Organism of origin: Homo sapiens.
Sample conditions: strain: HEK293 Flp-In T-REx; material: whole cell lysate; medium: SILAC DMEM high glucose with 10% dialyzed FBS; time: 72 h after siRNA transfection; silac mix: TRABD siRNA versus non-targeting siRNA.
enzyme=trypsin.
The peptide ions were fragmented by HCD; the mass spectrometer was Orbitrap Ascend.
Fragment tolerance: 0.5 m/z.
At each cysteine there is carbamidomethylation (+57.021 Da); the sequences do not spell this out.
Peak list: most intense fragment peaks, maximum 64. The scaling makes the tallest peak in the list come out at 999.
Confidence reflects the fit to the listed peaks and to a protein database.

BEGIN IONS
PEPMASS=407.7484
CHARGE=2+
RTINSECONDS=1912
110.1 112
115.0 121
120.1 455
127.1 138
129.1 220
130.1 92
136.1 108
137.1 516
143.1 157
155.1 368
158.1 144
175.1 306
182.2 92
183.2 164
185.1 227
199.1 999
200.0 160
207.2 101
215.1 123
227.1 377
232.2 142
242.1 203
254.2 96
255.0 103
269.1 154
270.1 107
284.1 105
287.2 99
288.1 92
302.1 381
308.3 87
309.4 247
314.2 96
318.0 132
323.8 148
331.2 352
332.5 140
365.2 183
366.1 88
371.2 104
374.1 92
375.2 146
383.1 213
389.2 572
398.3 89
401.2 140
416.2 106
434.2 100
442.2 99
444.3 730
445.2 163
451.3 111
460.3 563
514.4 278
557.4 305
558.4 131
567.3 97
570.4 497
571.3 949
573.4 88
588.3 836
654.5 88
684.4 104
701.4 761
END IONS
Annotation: [(155.1, "y1+"), (302.1, "y2+"), (389.2, "y3+"), (460.3, "y4+"), (588.3, "y5+"), (701.4, "y6+"), (227.1, "b2+"), (137.1, "y1-H2O+"), (284.1, "y2-H2O+"), (371.2, "y3-H2O+"), (442.2, "y4-H2O+"), (199.1, "a2+"), (120.1, "imm F")]
Peptide call: LLQASFK[Label:13C(6)15N(2)]
Match confidence: 99%
PTMs: a heavy SILAC label on K7; Formula: C32[13C]6H63N7[15N]2O10; Cleavages seen: 6 of 6; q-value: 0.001; Protein match: Microtubule-associated protein RP/EB family member 2 (MAPRE2, Q15555); Residues: 120-126; Organism: Homo sapiens; Observed mass: 813.482 Da